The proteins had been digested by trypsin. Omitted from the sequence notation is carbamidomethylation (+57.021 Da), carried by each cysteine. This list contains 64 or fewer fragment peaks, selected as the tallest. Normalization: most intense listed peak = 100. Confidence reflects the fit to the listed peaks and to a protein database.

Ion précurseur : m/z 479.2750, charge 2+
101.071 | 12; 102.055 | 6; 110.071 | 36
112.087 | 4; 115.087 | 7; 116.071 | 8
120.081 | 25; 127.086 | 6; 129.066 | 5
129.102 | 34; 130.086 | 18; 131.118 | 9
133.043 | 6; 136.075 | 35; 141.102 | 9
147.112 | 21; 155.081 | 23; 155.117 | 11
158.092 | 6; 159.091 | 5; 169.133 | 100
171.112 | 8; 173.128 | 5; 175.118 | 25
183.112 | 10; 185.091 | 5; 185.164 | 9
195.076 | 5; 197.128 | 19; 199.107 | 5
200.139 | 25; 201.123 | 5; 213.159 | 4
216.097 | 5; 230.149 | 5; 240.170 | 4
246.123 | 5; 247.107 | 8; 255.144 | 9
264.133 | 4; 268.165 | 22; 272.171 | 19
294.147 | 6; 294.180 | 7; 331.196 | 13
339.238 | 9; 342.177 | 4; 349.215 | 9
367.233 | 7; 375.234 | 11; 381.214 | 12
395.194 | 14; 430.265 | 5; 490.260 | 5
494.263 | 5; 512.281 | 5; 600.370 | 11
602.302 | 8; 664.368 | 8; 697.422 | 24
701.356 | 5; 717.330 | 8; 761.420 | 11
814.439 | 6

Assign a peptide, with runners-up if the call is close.
PVPGLVTM(ox)K
Posterior probability: 0.99

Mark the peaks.
129.102 y1-18, 130.086 y1-17, 147.112 y1, 169.133 a2, 197.128 b2, 230.149 y2-64, 268.165 int. PGL, 294.147 y2, 294.180 b3, 331.196 y3-64, 349.215 y7-64^2, 367.233 int. VPGL, 381.214 y7^2, 395.194 y3, 430.265 y4-64, 494.263 y4, 600.370 y6-64, 664.368 y6, 697.422 y7-64, 761.420 y7